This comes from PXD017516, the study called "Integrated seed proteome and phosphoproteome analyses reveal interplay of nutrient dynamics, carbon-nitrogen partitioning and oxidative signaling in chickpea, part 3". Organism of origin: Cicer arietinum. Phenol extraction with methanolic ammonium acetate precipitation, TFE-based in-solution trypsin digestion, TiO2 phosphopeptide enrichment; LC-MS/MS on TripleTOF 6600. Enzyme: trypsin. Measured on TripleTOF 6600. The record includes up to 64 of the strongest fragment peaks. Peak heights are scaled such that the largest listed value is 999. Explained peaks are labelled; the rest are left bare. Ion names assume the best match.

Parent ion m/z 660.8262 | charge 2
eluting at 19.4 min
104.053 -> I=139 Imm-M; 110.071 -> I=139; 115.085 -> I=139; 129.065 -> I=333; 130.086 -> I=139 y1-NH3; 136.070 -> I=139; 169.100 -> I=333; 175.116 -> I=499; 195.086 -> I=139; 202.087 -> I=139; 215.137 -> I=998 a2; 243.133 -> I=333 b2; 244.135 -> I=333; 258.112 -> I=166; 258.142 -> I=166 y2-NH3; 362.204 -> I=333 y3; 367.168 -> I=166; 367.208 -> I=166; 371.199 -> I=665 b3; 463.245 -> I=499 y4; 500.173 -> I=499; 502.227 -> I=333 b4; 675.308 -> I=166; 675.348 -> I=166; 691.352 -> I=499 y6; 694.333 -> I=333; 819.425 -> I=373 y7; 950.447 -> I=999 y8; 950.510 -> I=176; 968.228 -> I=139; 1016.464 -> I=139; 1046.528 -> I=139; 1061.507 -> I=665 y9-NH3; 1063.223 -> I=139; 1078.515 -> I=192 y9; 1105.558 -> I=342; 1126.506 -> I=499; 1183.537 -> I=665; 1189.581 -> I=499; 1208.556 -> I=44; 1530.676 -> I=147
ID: IEQMQEVTSQK [0.99]
Elemental formula: C54H93N15O21S | Theoretical neutral mass: 1319.6391 Da | Precursor error: -1.0 ppm | Matched intensity: 48% | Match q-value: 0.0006 | Source protein: Prefoldin subunit 4 (LOC101496747, A0A1S2XYD4) | Observed mass: 1319.638 Da